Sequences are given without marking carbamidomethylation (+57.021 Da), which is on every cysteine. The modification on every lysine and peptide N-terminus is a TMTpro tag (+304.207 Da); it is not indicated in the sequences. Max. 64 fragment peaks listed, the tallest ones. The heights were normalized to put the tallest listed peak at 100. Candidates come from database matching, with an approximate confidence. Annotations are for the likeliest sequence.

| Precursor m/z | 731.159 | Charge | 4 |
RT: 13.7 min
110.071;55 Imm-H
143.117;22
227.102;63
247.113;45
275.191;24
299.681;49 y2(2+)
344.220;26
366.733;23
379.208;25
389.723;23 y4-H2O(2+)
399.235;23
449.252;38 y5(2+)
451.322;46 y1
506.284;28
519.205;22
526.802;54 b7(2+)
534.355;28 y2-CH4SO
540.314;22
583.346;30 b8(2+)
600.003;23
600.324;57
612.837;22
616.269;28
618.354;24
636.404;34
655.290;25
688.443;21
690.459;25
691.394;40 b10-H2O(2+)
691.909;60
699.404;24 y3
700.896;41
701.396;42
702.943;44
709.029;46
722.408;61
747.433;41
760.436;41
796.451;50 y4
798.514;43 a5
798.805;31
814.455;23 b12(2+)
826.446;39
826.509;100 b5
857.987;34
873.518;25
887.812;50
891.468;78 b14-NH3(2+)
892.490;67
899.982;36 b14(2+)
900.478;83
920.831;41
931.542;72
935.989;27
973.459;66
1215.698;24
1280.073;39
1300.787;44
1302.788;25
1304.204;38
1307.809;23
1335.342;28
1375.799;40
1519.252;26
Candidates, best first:
* GITLHPELFSIDNGLLTPTM(ox)K [99%]
Chemical formula: C120[13C]14H219N27[15N]4O38S | Intensity explained: 29% | Bonds covered: 10 of 20 | Order not shown by the fragments: G1-H5, P6-E7, F9-D12, N13-G14

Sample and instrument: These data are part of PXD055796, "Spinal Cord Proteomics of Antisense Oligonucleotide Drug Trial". This one is from Homo sapiens. Proteolysis was carried out with trypsin. Instrument used: Orbitrap Astral. Fragmentation used: HCD.